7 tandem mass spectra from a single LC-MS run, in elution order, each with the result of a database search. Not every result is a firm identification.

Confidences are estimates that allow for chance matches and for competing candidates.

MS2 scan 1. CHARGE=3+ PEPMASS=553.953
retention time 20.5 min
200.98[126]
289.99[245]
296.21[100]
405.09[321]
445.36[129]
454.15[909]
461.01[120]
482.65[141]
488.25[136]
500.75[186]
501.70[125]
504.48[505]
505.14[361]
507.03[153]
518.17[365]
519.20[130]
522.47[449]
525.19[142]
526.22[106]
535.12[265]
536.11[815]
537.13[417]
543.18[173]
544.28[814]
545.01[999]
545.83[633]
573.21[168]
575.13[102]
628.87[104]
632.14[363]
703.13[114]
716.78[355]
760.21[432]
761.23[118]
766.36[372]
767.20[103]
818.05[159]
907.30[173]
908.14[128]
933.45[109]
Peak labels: 482.65: y8^2+, 575.13: y10^2+, 632.14: y11^2+, 716.78: y13^2+, 766.36: y14^2+, 535.12: b10^2+, 296.21: y5^2+ or b6-H2O^2+
Leading candidate: KVLGNPSN[Deamidated]EEMNAKK 40%; alternatively KVLGNPSNEEMN[Deamidated]AKK 35%

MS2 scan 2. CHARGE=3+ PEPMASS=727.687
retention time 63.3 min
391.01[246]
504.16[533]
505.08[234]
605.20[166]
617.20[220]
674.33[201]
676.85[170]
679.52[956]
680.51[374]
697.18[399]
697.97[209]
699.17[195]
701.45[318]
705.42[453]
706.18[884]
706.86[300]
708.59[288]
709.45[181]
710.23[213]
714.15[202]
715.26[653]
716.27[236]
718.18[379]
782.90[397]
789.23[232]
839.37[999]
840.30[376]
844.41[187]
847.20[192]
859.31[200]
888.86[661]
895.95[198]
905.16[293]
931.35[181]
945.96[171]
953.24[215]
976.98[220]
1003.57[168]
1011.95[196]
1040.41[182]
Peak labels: 617.20: y5, 859.31: y7, 674.33: y11^2+, 789.23: y14^2+, 895.95: y16^2+, 391.01: b3, 605.20: b5, 782.90: b14^2+, 888.86: b16^2+, 953.24: b17^2+, 504.16: y4 or b4, 839.37: y15^2+ or b15^2+
Leading candidate: YQVITN[Deamidated]GGQC[Carbamidomethyl]EAELIVEEK 60%; alternatively YQVITNGGQ[Deamidated]C[Carbamidomethyl]EAELIVEEK 10%

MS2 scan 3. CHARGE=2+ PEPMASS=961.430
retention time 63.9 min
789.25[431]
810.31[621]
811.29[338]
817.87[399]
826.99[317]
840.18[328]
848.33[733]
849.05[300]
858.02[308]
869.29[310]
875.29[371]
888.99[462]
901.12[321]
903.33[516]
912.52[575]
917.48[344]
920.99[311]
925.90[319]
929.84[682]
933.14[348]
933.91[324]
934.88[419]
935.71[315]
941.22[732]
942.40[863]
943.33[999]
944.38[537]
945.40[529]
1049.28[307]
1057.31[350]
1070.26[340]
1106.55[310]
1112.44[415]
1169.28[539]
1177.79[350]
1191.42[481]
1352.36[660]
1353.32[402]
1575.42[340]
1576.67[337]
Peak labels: 810.31: y7, 941.22: y8, 1191.42: y10, 848.33: y14^2+, 1112.44: b9, 811.29: y7 13C
Leading candidate: LLSQ[Deamidated]QC[Carbamidomethyl]SYMGGC[Carbamidomethyl]FLEK 35%; alternatively LLSQQ[Deamidated]C[Carbamidomethyl]SYMGGC[Carbamidomethyl]FLEK 35%

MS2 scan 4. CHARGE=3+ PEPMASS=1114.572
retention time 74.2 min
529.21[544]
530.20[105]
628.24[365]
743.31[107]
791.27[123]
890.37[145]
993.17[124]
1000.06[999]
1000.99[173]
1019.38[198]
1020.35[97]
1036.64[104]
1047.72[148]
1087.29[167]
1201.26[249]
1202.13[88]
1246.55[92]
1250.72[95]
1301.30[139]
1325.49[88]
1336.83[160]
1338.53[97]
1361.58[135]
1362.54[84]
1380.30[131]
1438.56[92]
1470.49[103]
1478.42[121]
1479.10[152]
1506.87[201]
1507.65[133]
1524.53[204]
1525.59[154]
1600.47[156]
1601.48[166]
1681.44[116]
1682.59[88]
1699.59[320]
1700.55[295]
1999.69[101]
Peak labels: 993.17: y18^2+, 1036.64: y19^2+, 1087.29: y20^2+, 1201.26: y22^2+, 1301.30: y24^2+, 1336.83: y25^2+, 1380.30: y26^2+, 1478.42: y28^2+, 1506.87: y29^2+, 1047.72: y30^3+, 1250.72: y23^2+ or y11-H2O, 1338.53: y12-NH3 or b14-H2O
Leading candidate: VTQGPVSATVEVTSPTGFVQSHVLEDVSQSVR as its M+1 isotope 90%

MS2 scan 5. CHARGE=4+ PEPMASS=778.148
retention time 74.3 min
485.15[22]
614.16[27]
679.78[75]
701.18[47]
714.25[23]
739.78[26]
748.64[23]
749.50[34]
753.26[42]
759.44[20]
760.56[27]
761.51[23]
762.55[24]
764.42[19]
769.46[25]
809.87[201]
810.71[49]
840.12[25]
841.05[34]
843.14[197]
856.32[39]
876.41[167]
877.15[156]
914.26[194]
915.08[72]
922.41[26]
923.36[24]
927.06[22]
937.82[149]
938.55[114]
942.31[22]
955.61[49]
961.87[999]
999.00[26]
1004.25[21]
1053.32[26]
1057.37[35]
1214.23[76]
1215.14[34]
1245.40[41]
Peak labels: 1214.23: y22^2+, 809.87: y22^3+, 843.14: y23^3+, 876.41: y24^3+, 937.82: y26^3+, 961.87: y27^3+, 938.55: b18^2+, 914.26: y25^3+ or y17-H2O^2+
Leading candidate: VQAALTVPSHPYGITLLNCDGHSMTLGWK 90%

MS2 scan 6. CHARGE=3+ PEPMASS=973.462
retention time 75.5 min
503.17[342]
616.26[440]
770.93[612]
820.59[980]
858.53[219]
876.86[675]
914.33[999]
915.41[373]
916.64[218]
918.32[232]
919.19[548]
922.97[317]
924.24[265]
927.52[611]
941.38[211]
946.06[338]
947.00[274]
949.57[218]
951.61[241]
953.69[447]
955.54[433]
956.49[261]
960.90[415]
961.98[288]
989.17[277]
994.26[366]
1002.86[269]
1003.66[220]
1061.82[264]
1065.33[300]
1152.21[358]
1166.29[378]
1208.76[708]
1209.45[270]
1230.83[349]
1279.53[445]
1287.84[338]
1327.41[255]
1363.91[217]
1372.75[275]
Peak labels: 503.17: y5, 616.26: y6, 914.33: y9, 1065.33: y10, 1166.29: y11, 1279.53: y12, 989.17: y18^2+, 1327.41: y23^2+, 941.38: b8, 770.93: b13^2+, 820.59: b14^2+, 876.86: b15^2+, 927.52: b16^2+, 1002.86: b17^2+, 1152.21: b20^2+, 1208.76: b21^2+, 1287.84: b23^2+, 1372.75: b25^2+, 924.24: b8-NH3, 918.32: b16-H2O^2+, 1363.91: b25-H2O^2+ or b25-NH3^2+, 915.41: y9 13C
Leading candidate: AGHPFMWNEHLGYVLTC[Trioxidation]PSNLGTGLR 40%

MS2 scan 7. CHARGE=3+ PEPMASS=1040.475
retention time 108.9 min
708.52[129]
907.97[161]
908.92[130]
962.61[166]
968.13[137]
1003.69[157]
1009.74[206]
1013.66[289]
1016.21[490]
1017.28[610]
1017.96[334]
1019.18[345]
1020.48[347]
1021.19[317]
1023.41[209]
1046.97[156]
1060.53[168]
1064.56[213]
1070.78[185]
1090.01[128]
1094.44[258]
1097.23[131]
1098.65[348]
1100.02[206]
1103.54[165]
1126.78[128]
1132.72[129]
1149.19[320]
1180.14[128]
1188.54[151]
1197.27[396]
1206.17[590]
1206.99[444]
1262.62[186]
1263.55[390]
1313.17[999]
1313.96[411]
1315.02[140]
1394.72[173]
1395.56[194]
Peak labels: 1395.56: y11, 1098.65: y18^2+, 1149.19: y19^2+, 1206.17: y20^2+, 1262.62: y21^2+, 1313.17: y22^2+, 1394.72: y23^2+, 708.52: b6, 1126.78: b19^2+, 1020.48: b9-H2O
Leading candidate: DTNYTLNTDSLDWALYDHLMDFLADR as its M+1 isotope 65%

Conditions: Cleaved with trypsin. Frag. method: CID. Fragment m/z values are accurate only to about 0.5.